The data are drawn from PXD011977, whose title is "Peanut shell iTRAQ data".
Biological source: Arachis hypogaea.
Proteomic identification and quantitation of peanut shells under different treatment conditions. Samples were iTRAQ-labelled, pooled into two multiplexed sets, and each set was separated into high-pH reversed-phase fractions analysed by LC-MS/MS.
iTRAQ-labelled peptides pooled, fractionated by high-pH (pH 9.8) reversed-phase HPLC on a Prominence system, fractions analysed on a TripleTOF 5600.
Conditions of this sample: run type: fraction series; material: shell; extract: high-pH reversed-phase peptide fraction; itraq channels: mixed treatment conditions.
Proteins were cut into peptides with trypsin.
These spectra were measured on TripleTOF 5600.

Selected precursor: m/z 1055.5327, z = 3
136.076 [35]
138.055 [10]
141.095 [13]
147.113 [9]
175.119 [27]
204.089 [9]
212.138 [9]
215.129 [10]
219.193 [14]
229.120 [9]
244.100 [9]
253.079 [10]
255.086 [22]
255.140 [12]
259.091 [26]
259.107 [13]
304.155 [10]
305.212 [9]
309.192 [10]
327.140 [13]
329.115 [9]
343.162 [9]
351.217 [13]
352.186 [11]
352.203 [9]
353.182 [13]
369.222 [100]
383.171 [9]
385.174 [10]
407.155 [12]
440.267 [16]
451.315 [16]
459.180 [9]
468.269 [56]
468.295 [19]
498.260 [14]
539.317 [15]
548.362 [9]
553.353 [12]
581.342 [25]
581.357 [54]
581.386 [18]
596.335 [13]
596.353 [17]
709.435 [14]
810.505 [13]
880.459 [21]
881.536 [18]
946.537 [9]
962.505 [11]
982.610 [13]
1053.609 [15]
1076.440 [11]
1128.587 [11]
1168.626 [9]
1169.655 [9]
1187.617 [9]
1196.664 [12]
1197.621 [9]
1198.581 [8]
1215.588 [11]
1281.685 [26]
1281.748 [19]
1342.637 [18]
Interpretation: (+304.21)-YIPSN(+0.98)TFSYYDQVLDATATLGAVPPR, probability 95%
Formula: C138[13C]7H218N33[15N]O45
Calculated mass: 3163.6021 Da
Error: -8.1 ppm
Explained intensity: 57%
Bonds covered: 16 of 25
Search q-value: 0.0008
Observed mass: 3163.576 Da
Stretches of unproven order: P3-N5, T6-F7, Y9-V13, A16-T17
Interpreted peaks: 136.076 -> imm(Y), 175.119 -> y1, 229.120 -> int(LD), 255.140 -> y2-NH3, 305.212 -> whole tag, 343.162 -> int(DQV), 351.217 -> y3-H2O, 352.203 -> y3-NH3, 369.222 -> y3, 407.155 -> int(YDQ), 440.267 -> a1, 468.269 -> b1, 468.295 -> y4, 539.317 -> y5, 553.353 -> a2, 581.357 -> b2, 596.353 -> y6, 709.435 -> y7, 810.505 -> y8, 880.459 -> b5, 881.536 -> y9, 1053.609 -> y11, 1128.587 -> b7, 1168.626 -> y12, 1187.617 -> a8, 1197.621 -> b8-H2O, 1198.581 -> b8-NH3, 1215.588 -> b8, 1281.685 -> y13